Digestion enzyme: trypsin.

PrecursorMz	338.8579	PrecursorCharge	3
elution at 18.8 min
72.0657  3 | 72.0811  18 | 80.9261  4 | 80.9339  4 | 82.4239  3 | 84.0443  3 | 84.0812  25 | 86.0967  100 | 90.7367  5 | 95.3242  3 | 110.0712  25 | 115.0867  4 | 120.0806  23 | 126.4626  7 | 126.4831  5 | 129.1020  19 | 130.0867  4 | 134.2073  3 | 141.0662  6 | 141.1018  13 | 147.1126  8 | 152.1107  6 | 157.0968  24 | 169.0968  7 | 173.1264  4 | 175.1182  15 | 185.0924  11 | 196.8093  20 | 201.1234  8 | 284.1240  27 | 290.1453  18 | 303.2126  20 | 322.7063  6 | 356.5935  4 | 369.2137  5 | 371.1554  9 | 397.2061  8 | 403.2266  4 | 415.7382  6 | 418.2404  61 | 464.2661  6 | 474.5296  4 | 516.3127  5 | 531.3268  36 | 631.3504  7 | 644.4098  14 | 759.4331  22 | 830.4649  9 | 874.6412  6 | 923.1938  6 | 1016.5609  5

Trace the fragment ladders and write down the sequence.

Charge 3+ and m/z 338.8579 put the neutral mass of the precursor at 1013.552 Da.

y ladder, starting at 19.018 for water plus a proton, read from the C-terminus:
y1 147.1126: +128.0948 = K
y2 303.2126: +156.1000 = R
y3 418.2404: +115.0278 = D
y4 531.3268: +113.0864 = L/I
y5 644.4098: +113.0830 = L/I
y6 759.4331: +115.0233 = D
y7 830.4649: +71.0318 = A
Spacing between the final y ion and MH+: 184.09 = a mass that would fit P + S

From the N-terminus, the b series, with one proton (1.007) as its origin:
b2 185.0924: +184.0851 = a mass that would fit P + S
b(n) 371.1554: +186.0630 = a mass that would fit W, or A + D, or E + G

Putting the steps together: {184.0851}ADLLDRK. This is not a full sequence. L is written for L/I.

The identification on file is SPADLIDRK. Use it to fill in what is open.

The gap of 184.0851 is SP, calculated 184.085.
Calculated mass 1013.551 Da; observed 1013.552 Da.

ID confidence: 99%
Matched peaks: y_1 147.1126 | y_2 303.2126 | y_2^2+ 152.1107 | y_3 418.2404 | y_4 531.3268 | y_5 644.4098 | y_5^2+ 322.7063 | y_6 759.4331 | y_7 830.4649 | y_7^2+ 415.7382 | y_8^2+ 464.2661 | b_2 185.0924 | b_4 371.1554 | y_1-H2O 129.1020 | y_1-NH3 130.0867 | a_2 157.0968 | internal-PA-CO 141.1018 | internal-PA 169.0968 | internal-PAD 284.1240 | internal-PADL 397.2061 | Imm-K-NH3 84.0812 | Imm-L/I 86.0967